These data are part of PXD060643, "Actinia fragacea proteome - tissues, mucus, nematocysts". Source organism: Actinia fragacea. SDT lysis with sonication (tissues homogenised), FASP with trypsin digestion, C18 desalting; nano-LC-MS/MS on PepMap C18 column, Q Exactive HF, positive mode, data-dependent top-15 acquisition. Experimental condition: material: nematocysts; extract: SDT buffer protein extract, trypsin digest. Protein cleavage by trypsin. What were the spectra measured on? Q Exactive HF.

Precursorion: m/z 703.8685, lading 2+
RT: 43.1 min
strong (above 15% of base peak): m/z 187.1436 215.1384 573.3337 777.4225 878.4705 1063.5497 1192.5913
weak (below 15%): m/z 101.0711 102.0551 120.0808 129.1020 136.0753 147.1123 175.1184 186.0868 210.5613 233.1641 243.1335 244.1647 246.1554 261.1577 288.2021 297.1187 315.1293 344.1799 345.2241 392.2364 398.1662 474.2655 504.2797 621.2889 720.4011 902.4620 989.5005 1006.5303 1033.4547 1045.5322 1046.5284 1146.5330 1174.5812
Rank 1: TLEGQTGFVEVAR
Estimated confidence: 0.99
Not ruled out: none
Chemical formula: C61H99N17O21; Calculated mass: 1405.7201 Da; Precursor mass error: +1.6 ppm; Explained intensity: 83%; Backbone bonds with an ion: 11 of 12; Protein: Ankyrin-3-like (LOC116290152, A0A6P8H994); Protein positions: 1307-1319; Neutral mass: 1405.722 Da; Stretches of unproven order: T1-L2
Fragment matches: imm. Q at 101.0711; imm. E at 102.0551; imm. F at 120.0808; y1 at 175.1184; internal-GQ at 186.0868; a2 at 187.1436; b2 at 215.1384; internal-LE at 243.1335; y2 at 246.1554; internal-EGQ-H2O at 297.1187; internal-EGQ at 315.1293; b3 at 344.1799; y3 at 345.2241; y4 at 474.2655; y5 at 573.3337; y6 at 720.4011; y7 at 777.4225; y8 at 878.4705; y9-NH3 at 989.5005; y9 at 1006.5303; y10-H2O at 1045.5322; y10-NH3 at 1046.5284; y10 at 1063.5497; y11-H2O at 1174.5812; y11 at 1192.5913